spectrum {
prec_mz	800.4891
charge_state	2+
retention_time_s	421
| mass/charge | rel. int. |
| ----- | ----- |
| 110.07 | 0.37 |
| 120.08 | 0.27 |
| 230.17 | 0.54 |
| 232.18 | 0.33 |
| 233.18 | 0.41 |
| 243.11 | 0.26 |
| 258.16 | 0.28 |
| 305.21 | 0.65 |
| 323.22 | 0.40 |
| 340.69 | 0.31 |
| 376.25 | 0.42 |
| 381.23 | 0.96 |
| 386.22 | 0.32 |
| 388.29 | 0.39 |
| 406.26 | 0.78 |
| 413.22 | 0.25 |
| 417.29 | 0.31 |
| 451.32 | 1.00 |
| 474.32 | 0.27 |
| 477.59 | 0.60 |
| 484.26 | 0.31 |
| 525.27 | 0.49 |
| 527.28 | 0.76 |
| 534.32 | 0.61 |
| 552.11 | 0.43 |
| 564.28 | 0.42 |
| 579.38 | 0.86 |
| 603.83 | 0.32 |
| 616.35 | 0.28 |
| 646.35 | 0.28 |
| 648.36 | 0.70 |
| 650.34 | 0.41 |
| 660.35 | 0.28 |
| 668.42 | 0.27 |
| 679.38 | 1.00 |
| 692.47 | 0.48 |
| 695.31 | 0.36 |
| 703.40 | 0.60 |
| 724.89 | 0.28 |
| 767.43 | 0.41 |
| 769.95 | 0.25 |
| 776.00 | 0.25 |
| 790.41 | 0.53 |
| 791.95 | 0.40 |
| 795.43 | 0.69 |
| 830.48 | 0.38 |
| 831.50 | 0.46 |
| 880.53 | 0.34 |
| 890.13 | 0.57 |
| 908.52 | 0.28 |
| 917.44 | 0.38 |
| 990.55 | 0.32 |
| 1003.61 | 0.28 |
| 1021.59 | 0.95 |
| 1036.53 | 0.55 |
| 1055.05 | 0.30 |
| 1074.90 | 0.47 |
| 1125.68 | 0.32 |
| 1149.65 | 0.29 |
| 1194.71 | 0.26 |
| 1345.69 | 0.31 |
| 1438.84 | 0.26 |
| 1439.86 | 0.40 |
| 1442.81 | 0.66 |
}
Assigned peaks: y1 +K[TMTpro] at 451.32, y2 +Q at 579.38, y3 +I at 692.47, y7 at 1194.71, b1 +[TMTpro]-T at 406.26, b2 +Q at 534.32, b3 +N at 648.36, b4 +F at 795.43, b5 +L at 908.52, b6 +I at 1021.59, b7 +Q at 1149.65, b6-H2O at 1003.61, a4 at 767.43, a5 at 880.53, F immonium at 120.08, tag ion at 305.21
Sequence: [TMTpro]-TQNFLIQK[TMTpro]
Estimated probability: 99%
Mods: a TMTpro tag on the N-terminus and a TMTpro tag on K8
Molecular formula: C61[13C]14H124N14[15N]4O19
Error: -0.3 ppm
Matched intensity: 31%
Protein: B-cell lymphoma/leukemia 10 (BCL10, O95999)
Residues: 91-98
Taxon: Homo sapiens
Residues whose order the peaks leave open: none

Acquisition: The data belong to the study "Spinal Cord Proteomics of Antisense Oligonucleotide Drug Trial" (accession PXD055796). Sample source (organism): Homo sapiens. The sample: run type: fraction series; material: spinal cord tissue; extract: high-pH reversed-phase peptide fraction; fraction: 23. enzyme=trypsin. MS2 spectra: HCD, acquired on Orbitrap Astral.